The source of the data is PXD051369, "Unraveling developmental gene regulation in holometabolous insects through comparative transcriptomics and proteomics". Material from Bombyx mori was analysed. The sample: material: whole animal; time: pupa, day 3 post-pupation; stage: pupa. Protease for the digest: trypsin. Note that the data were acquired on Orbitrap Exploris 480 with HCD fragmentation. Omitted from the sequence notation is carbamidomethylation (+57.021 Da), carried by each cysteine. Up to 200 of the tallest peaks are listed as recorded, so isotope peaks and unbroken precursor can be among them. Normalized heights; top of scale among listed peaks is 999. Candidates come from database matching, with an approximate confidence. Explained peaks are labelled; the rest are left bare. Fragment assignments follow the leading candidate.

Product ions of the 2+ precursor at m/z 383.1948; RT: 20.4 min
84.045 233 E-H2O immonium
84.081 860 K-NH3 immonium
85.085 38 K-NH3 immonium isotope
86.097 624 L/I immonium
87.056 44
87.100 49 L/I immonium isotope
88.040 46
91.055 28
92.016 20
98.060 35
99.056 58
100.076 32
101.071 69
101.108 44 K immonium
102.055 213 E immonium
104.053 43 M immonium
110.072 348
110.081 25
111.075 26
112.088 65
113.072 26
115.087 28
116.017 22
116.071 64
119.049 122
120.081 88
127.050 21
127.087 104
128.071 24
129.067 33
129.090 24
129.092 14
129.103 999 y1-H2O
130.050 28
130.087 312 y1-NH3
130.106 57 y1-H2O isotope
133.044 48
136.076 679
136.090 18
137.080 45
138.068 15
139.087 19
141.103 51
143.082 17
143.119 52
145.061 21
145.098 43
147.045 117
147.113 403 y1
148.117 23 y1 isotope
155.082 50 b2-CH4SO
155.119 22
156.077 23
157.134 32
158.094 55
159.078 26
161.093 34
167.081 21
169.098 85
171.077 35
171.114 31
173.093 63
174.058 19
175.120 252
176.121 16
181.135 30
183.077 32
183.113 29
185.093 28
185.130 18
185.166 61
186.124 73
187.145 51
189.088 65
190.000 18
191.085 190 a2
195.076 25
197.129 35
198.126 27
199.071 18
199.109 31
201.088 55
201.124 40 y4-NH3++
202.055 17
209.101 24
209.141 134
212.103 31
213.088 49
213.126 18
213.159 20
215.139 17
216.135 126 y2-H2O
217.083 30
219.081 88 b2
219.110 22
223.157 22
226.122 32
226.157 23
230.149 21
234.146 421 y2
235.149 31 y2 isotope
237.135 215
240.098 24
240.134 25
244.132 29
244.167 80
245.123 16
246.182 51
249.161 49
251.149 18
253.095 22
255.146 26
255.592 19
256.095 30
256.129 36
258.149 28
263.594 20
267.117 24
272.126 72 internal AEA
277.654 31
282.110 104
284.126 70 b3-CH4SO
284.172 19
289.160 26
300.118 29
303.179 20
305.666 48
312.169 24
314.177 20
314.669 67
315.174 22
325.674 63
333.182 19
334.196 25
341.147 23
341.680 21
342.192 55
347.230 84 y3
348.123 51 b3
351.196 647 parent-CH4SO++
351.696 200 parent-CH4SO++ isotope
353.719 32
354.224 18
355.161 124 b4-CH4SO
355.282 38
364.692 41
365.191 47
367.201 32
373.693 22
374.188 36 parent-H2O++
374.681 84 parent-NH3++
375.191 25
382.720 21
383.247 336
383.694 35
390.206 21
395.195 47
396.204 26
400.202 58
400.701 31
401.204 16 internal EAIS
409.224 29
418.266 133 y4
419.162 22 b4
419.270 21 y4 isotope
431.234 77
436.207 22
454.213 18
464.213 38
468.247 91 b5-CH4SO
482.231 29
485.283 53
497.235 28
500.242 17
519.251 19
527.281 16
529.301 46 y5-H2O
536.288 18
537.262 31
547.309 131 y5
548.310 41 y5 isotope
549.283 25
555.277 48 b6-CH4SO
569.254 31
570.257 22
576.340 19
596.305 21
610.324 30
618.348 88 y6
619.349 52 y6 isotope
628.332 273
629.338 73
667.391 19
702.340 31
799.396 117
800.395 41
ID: M(+15.99)AEAISK
ID confidence: 0.99
Also possible: none
Molecular formula: C31H56N8O12S
Calculated monoisotopic mass: 764.3738 Da
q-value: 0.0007
Protein's organism: Bombyx mori
Order taken from the database: none